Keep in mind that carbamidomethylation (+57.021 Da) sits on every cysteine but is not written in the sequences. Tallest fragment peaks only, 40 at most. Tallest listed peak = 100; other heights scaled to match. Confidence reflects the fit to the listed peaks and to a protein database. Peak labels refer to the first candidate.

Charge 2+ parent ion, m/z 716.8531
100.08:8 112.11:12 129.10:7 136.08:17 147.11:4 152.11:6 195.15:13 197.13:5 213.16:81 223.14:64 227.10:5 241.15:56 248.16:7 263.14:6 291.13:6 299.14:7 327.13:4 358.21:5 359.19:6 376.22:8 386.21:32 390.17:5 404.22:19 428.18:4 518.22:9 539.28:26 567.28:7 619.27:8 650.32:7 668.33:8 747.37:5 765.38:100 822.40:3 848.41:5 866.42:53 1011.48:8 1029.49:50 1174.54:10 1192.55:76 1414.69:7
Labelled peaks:
- 765.38: b_6
- 213.16: a_2
- 1192.55: y_9
- 223.14: b_2-H2O
- 241.15: b_2
- 866.42: y_7
- 1029.49: y_8
- 386.21: b_3-H2O
- 539.28: y_4
- 404.22: b_3
- 136.08: imm(Y)
- 112.11: a_1
- 1174.54: y_9-H2O
- 518.22: PEYQ internal
- 376.22: y_3
- 668.33: b_5
- 619.27: PEYQT internal
- 1011.48: y_8-H2O
- 650.32: b_5-H2O
- 299.14: YY-CO internal
- 248.16: y_2
- 129.10: y_1-H2O
- 567.28: b_4
- 359.19: y_3-NH3
- 358.21: y_3-H2O
- 848.41: y_7-H2O
- 747.37: b_6-H2O
- 390.17: PEY internal
- 227.10: PE internal
- 147.11: y_1
- 327.13: YY internal
- 428.18: TYY internal
Matches: {"(+26)-LTYYTPEYQTK": "90%"}
Theoretical neutral mass: 1431.6922 Da | Precursor error: -0.4 ppm | Intensity explained: 93% | Bond coverage: 9 of 10 | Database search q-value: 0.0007 | Precursor neutral mass: 1431.692 Da

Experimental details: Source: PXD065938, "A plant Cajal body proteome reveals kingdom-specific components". The sample was prepared from Nicotiana benthamiana. Recorded for this sample: material: leaf nuclear fractions and isolated Cajal bodies; extract: fluorescence-activated sorted nuclei and particles, crosslink reversed; method: label-free, Orbitrap Exploris 480, top20 HCD; pooled peak list. Peptides were generated by digestion with trypsin. The software merged each recognised isotope cluster into one peak at charge 1.